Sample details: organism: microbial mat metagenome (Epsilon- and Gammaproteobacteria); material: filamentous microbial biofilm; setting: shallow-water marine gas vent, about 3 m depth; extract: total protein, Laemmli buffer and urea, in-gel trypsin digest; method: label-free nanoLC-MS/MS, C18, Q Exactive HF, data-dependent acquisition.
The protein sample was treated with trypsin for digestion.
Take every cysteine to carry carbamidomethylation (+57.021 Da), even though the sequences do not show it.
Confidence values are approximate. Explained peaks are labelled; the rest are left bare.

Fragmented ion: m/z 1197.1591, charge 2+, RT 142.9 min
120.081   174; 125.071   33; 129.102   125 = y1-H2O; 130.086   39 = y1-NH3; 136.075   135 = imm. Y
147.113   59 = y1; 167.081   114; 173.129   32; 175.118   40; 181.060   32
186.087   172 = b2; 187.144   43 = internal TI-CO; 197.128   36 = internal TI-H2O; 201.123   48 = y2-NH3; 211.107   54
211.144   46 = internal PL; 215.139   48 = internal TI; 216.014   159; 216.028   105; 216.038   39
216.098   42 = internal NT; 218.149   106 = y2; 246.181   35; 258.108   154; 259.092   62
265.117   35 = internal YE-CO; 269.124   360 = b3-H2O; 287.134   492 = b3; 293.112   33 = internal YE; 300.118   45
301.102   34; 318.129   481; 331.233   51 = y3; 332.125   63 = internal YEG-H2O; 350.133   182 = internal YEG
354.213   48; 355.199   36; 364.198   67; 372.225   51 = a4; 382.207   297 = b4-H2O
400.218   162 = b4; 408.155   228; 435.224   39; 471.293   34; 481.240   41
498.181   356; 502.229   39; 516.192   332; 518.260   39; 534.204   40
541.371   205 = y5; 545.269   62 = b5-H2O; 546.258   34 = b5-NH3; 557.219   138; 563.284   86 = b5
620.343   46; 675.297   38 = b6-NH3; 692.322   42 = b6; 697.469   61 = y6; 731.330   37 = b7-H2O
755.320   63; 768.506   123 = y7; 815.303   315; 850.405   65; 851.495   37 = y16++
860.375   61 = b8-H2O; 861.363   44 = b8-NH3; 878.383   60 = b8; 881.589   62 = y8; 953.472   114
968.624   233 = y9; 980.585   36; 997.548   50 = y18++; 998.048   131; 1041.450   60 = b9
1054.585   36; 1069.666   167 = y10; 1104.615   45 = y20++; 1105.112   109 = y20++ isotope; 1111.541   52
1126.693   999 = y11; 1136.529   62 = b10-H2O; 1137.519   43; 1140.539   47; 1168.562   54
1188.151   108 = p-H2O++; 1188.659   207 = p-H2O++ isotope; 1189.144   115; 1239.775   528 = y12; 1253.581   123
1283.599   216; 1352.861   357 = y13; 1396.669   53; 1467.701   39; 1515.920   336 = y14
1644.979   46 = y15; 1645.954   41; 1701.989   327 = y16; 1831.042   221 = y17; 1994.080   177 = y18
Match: ANTIYEGEYLLGTSIARPLIAK
Confidence: near certain, 99%
Other contenders: none in contention
PTMs: none
Monoisotopic mass: 2392.3002 Da
Error: +1.4 ppm
Matched intensity: 62%
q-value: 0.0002
Neutral mass: 2392.304 Da
Stretches of unproven order: A1-N2, P18-L19